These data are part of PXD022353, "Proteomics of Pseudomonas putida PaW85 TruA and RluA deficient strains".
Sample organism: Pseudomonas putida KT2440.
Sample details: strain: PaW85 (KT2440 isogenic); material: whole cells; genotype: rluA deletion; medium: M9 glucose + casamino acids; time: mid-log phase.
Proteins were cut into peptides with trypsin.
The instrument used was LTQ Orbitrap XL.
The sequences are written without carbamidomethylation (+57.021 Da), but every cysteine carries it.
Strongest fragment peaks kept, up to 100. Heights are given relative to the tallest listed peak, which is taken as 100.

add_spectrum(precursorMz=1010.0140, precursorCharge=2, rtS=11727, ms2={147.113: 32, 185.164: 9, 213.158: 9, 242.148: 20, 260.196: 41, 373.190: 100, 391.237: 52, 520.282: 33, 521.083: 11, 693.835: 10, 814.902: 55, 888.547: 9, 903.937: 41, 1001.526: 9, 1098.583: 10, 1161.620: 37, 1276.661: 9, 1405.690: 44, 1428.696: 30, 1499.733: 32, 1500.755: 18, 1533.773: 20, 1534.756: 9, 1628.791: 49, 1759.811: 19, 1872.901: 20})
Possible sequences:
  VLCLQEDSADRVIEMLK (very high, 99%)
Molecular formula: C85H147N23O29S2 | Monoisotopic mass: 2018.0176 Da | Backbone bonds with an ion: 12 of 16 | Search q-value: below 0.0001 | Precursor neutral mass: 2018.013 Da
Peak labels: 373.190 [b3]; 814.902 [b14 2+]; 391.237 [y3]; 1628.791 [b14]; 1405.690 [y12]; 260.196 [y2]; 903.937 [y15 2+]; 1161.620 [y10]; 520.282 [y4]; 1499.733 [b13]; 147.113 [y1]; 1533.773 [y13]; 1872.901 [b16]; 242.148 [internal LQ]; 1759.811 [b15]; 693.835 [b12 2+]; 1276.661 [y11]; 185.164 [a2]; 213.158 [b2]; 888.547 [y7]